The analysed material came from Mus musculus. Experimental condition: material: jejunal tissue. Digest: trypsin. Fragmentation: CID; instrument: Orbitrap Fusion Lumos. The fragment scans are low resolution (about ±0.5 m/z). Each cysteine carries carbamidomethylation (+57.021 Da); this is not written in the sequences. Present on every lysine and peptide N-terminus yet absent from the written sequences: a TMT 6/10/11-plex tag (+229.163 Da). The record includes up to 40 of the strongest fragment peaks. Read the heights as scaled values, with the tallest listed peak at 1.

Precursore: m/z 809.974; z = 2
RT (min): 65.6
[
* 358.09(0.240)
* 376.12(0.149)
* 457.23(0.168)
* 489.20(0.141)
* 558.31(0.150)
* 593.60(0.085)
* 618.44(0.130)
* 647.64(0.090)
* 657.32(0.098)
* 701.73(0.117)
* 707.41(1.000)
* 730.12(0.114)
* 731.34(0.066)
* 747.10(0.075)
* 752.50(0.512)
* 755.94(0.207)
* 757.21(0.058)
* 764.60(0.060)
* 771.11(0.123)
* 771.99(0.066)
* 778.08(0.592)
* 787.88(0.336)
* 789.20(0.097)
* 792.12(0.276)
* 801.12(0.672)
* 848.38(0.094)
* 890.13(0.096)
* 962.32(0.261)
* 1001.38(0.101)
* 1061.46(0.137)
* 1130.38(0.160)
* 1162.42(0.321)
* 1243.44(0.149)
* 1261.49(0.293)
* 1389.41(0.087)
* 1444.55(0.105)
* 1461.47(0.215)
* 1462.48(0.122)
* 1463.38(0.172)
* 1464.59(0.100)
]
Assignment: QVTVNTEELK (prob. 99%)
Molecular formula: C65[13C]8H125N15[15N]2O23; Matched intensity: 44%; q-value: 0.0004; Protein match: Keratin, type I cytoskeletal 20 (Krt20, Q9D312); Residues: 278-287; Protein's organism: Mus musculus; Order not fixed by the main ion series: none
Peak labels:
[
* 358.09(0.240) "b_1"
* 376.12(0.149) "y_1"
* 457.23(0.168) "b_2"
* 489.20(0.141) "y_2"
* 558.31(0.150) "b_3"
* 593.60(0.085) "?"
* 618.44(0.130) "y_3"
* 647.64(0.090) "?"
* 657.32(0.098) "b_4"
* 701.73(0.117) "?"
* 707.41(1.000) "?"
* 730.12(0.114) "?"
* 731.34(0.066) "?"
* 747.10(0.075) "y_4"
* 752.50(0.512) "?"
* 755.94(0.207) "?"
* 757.21(0.058) "?"
* 764.60(0.060) "?"
* 771.11(0.123) "b_5"
* 771.99(0.066) "b_5 isotope"
* 778.08(0.592) "?"
* 787.88(0.336) "?"
* 789.20(0.097) "?"
* 792.12(0.276) "?"
* 801.12(0.672) "parent-18^2"
* 848.38(0.094) "y_5"
* 890.13(0.096) "?"
* 962.32(0.261) "y_6"
* 1001.38(0.101) "b_7"
* 1061.46(0.137) "y_7"
* 1130.38(0.160) "b_8"
* 1162.42(0.321) "y_8"
* 1243.44(0.149) "b_9"
* 1261.49(0.293) "y_9"
* 1389.41(0.087) "?"
* 1444.55(0.105) "?"
* 1461.47(0.215) "?"
* 1462.48(0.122) "?"
* 1463.38(0.172) "?"
* 1464.59(0.100) "?"
]